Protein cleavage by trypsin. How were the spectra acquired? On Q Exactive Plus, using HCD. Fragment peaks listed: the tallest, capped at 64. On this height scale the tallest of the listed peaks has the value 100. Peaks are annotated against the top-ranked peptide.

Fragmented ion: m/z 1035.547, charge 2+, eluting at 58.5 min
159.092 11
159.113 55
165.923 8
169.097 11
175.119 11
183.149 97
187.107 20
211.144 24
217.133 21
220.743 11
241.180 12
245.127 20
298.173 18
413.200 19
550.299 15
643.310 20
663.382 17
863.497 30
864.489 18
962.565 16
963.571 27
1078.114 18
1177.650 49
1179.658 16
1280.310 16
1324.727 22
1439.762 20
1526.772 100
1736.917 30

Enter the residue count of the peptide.
It contains 18 residues.

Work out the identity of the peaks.
| m/z | ion |
|---|---|
| 1526.772 | y13 |
| 183.149 | int PI-CO |
| 159.113 | a2 |
| 1177.650 | y10 |
| 1736.917 | y15 |
| 863.497 | y7 |
| 211.144 | int PI |
| 1324.727 | y11 |
| 217.133 | int FP-CO |
| 187.107 | b2 |
| 245.127 | int FP |
| 1439.762 | y12 |
| 413.200 | int PISD |
| 663.382 | y5 |
| 962.565 | y8 |
| 550.299 | y4 |
| 169.097 | b2-H2O |
| 175.119 | y1 |

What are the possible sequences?
SVFPISDFSQVSLLEFVR
ID confidence: 99%

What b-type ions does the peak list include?
b2.

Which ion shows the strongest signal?
Peak at m/z 1526.772, assigned y13: the last 13 residues (SDFSQVSLLEFVR), charge 1+.

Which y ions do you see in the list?
y1, y4, y5, y7, y8, y10, y11, y12, y13 and y15.